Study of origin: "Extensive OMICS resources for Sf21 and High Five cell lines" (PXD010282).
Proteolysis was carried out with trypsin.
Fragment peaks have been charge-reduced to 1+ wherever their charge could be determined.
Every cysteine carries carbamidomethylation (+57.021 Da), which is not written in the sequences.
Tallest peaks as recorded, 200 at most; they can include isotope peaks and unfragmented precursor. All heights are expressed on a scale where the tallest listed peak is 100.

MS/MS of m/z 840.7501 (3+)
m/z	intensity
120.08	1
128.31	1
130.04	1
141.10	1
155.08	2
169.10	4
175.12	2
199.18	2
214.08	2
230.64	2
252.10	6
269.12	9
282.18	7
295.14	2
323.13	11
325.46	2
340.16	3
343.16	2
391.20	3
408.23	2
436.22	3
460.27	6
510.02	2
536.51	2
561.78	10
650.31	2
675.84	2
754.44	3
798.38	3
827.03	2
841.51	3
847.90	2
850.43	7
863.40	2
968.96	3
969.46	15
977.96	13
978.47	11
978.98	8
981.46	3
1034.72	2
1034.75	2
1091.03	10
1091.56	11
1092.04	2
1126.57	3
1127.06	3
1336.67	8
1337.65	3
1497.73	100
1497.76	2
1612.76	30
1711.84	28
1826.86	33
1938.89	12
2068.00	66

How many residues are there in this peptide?
It contains 22 residues.

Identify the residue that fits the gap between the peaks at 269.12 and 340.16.
The separation is 71.04, consistent with alanine (A) at residue mass 71.04.

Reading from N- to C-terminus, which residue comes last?
The residue is arginine (R).

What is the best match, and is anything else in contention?
NGPALLQDVN[Deamidated]FLDEISAFDRER
ID confidence: 0.95

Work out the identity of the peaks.
175.12 is y1; 460.27 is y3; 230.64 is y3^2; 561.78 is y9^2; 675.84 is y11^2; 1497.73 is y12; 1612.76 is y13; 1711.84 is y14; 1826.86 is y15; 977.96 is y16^2; 2068.00 is y17; 1091.03 is y18^2; 1126.57 is y19^2; 269.12 is b3; 340.16 is b4; 863.40 is y7-NH3; 798.38 is y13-NH3^2; 847.90 is y14-NH3^2; 968.96 is y16-H2O^2; 969.46 is y16-NH3^2; 252.10 is b3-NH3; 323.13 is b4-NH3; 436.22 is b5-NH3; 141.10 is internal PA-CO; 155.08 is internal GP; 169.10 is internal PA; 282.18 is internal PAL; 120.08 is F immonium; 978.47 is y16^2 iso1; 978.98 is y16^2 iso2

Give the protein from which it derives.
Catalase (LOC113495760, A0A7E5VQN8, Trichoplusia ni), residues 45 to 66.